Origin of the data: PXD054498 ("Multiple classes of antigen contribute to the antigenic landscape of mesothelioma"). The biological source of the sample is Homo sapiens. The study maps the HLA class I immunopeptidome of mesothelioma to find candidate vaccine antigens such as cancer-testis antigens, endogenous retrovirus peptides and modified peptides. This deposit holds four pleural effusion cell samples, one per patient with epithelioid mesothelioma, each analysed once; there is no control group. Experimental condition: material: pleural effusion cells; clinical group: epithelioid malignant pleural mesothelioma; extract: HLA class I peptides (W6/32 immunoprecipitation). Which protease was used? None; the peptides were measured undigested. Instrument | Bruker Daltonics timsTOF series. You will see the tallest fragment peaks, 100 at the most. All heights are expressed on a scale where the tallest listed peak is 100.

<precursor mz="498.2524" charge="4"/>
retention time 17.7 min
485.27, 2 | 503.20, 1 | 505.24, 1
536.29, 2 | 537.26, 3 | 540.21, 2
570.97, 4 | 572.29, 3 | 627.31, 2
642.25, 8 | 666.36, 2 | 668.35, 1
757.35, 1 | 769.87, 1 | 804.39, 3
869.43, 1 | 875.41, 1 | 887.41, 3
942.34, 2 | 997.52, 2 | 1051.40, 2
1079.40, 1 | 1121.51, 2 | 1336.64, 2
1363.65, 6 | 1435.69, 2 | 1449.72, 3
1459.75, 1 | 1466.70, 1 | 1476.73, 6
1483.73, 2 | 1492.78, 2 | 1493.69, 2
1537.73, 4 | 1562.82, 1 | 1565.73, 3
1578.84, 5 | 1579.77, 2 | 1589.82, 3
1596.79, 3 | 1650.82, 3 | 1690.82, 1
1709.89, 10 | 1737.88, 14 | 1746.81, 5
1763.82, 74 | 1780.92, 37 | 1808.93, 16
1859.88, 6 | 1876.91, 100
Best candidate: IIGGRESRPHSRPYMAY
Confidence: very high, 98%
Modifications: none
Chemical formula: C87H136N28O24S
Calculated monoisotopic mass: 1989.0003 Da
Precursor mass error: -9.9 ppm
Intensity explained: 76%
Cleavages seen: 8 of 16
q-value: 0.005
Source protein: Cathepsin G (CTSG, P08311)
Taxon: Homo sapiens
Observed mass: 1988.980 Da
Residues the ladder does not order: G3-R5, E6-R8, P9-H10, S11-Y14
Fragment annotation: b_14 3+ (536.29), b_15 2+ (869.43), y_7 (887.41), y_9 (1121.51), y_12 (1493.69), b_14-NH3 (1589.82), a_15 (1709.89), b_15 (1737.88), y_15-NH3 (1746.81), y_15 (1763.82), a_16 (1780.92), b_16 (1808.93), y_16-NH3 (1859.88), y_16 (1876.91)